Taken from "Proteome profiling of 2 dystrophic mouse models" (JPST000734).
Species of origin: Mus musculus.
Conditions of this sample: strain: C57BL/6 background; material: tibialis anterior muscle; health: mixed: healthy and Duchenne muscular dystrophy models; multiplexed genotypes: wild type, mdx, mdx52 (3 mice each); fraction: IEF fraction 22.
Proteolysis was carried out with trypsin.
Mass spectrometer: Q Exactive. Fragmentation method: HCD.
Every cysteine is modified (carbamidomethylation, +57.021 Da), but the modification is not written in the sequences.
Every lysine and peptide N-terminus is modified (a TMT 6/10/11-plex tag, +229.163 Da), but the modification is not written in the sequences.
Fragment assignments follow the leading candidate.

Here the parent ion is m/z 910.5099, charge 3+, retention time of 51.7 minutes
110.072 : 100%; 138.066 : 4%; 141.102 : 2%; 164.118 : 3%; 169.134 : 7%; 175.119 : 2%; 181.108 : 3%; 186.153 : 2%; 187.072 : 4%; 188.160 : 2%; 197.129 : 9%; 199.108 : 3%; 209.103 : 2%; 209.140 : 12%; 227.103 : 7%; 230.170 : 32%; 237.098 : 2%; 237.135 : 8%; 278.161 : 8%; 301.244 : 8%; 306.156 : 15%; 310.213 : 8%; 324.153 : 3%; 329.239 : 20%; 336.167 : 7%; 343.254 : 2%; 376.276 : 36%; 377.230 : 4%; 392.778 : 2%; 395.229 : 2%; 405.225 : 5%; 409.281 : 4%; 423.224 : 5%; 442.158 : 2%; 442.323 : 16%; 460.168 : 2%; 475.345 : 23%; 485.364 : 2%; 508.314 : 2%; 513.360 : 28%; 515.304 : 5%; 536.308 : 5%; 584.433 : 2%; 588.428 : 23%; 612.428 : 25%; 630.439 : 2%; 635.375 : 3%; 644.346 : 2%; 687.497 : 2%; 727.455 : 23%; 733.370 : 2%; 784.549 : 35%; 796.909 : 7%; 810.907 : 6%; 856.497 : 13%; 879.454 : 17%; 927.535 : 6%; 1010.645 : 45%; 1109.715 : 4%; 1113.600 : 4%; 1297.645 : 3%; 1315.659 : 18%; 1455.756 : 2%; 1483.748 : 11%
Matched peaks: y1+ +K 376.28, y2+ +V 475.35, y3+ +L 588.43, y4+ +V 687.50, y5+ +P 784.55, y5++ 392.78, y7+ +PE 1010.65, y8+ +V 1109.72, b1+ +V 329.24, b2+ +L 442.32, b3+ +A 513.36, b4+ +V 612.43, b5+ +N[Deamidated] 727.46, b6+ +E 856.50, b7+ +A 927.54, b9+ +GE 1113.60, b11+ +SD 1315.66, b13+ +PA 1483.75, b14++ +H 810.91, b11-H2O+ 1297.65, a1+ 301.24, a3+ 485.36, a4+ 584.43, a13+ 1455.76, VP-CO internal 169.13, AH-CO internal 181.11, GE internal 187.07, VP internal 197.13, PE-CO internal 199.11, AH internal 209.10, HV-CO internal 209.14, PE internal 227.10, HV internal 237.14, PAH internal 306.16, PVL internal 310.21, PEP internal 324.15, PAHV internal 405.23, PVLV internal 409.28, VPEP internal 423.22, PEPVL internal 536.31, PEPVLV internal 635.38, Imm-H 110.07, whole tag 230.17
Peptide: VLAVN[Deamidated]EAGESDPAHVPEPVLVK
Confidence: 99%
Mods: deamidation on N5; Molecular formula: C117[13C]8H203N27[15N]2O38; Precursor mass error: +0.9 ppm; Matched intensity: 88%; Backbone bonds with an ion: 17 of 21; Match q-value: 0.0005; Protein: Titin (Ttn, A2ASS6); Residues: 18978-18999; Order taken from the database: G8-E9, S10-D11, P12-A13, P16-E17